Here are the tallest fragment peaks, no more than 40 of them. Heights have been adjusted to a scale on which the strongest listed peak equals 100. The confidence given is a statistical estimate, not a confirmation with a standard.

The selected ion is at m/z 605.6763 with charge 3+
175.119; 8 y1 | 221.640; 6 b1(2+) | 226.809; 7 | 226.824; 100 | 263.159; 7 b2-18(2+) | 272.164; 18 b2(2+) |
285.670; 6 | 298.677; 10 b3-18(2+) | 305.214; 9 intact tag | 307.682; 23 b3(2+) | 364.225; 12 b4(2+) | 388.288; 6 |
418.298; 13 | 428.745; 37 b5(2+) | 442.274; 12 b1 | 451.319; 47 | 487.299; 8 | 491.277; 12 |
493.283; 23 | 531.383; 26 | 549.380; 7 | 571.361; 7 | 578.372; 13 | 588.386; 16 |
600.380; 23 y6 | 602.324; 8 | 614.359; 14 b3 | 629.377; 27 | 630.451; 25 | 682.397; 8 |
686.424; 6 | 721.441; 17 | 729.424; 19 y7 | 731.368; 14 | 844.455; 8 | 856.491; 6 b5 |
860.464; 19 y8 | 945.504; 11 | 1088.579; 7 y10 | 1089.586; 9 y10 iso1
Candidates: {"[TMTpro]-HTAIEVMEGLLAAR": "very strong, 99%"}
Elemental formula: C73[13C]7H136N20[15N]2O23S; Calculated monoisotopic mass: 1814.0045 Da; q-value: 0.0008; Observed mass: 1814.007 Da

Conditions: Proteolytic enzyme: trypsin. These spectra were measured on Orbitrap Fusion Lumos.